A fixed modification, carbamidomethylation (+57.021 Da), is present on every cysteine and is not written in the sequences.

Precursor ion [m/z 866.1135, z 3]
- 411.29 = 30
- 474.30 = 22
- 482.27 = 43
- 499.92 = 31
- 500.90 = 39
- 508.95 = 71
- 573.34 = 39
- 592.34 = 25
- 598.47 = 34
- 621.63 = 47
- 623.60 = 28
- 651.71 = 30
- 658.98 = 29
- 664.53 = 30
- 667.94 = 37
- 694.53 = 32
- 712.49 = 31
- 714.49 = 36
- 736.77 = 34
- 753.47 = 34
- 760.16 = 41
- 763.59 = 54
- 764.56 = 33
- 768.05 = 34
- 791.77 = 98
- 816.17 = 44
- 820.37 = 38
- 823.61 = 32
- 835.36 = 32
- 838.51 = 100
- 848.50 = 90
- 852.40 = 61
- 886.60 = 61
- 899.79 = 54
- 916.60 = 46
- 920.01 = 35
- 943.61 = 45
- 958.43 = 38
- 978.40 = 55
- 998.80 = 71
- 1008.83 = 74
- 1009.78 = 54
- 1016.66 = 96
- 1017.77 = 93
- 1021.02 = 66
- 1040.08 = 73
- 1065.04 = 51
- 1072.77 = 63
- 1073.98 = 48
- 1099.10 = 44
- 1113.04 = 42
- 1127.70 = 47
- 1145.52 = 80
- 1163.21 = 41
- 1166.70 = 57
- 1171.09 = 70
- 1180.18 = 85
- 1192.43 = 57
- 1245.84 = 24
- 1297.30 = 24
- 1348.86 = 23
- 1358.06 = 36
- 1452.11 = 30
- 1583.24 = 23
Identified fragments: b4+ at 411.29 | b5+ at 482.27 | y15++ at 852.40 | y17++ at 958.43 | y18++ at 1008.83 | y8+ at 1016.66 | y9+ at 1145.52 | b15+ at 1452.11
Candidate peptides:
1. (+26.02)-VLDGAVTVLDAQSGVEPQTETVWR - 40%
2. other - 60%

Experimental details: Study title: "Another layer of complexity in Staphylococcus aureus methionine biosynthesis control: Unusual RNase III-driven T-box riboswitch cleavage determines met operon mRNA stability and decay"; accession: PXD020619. The sample analysed here came from Staphylococcus aureus subsp. aureus str. Newman. Recorded for this sample: strain: Newman; material: cells; medium: chemically defined medium without methionine; treatment: methionine addition after methionine deprivation; dose: 10 mM methionine. The digesting enzyme was trypsin. MS2 resolution: low (0.5 m/z tolerance).